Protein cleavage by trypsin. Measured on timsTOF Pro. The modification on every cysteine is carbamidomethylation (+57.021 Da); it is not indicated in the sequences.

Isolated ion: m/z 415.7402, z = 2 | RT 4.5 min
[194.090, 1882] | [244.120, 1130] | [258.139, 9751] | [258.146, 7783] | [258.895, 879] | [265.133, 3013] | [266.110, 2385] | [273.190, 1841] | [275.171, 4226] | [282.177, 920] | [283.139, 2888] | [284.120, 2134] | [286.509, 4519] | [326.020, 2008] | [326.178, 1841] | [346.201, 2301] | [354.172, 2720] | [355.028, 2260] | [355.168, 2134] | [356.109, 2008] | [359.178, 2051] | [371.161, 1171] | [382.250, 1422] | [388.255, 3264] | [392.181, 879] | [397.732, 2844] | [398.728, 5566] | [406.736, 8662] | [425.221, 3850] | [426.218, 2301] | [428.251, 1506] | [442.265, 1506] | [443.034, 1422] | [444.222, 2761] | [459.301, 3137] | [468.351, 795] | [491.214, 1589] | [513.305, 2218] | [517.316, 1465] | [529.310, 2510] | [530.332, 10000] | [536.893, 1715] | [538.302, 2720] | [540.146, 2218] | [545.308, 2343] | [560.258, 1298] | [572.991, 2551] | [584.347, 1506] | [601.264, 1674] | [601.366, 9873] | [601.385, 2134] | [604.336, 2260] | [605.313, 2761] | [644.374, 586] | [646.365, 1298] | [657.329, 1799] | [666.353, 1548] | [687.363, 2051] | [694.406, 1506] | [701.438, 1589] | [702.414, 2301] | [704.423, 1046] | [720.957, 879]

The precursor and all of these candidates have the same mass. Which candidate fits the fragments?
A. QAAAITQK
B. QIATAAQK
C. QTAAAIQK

Result: C, QTAAAIQK. Ion matches (b and y): 2 for A, 2 for B and 5 for C.

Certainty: 0.99
Interpreted peaks:
258.146  y2-17
275.171  y2
283.139  b3-18
284.120  b3-17
388.255  y3
406.736  precursor-18(2+)
442.265  y4-17
513.305  y5-17
530.332  y5
538.302  b6-18
601.366  y6
666.353  b7-18
702.414  y7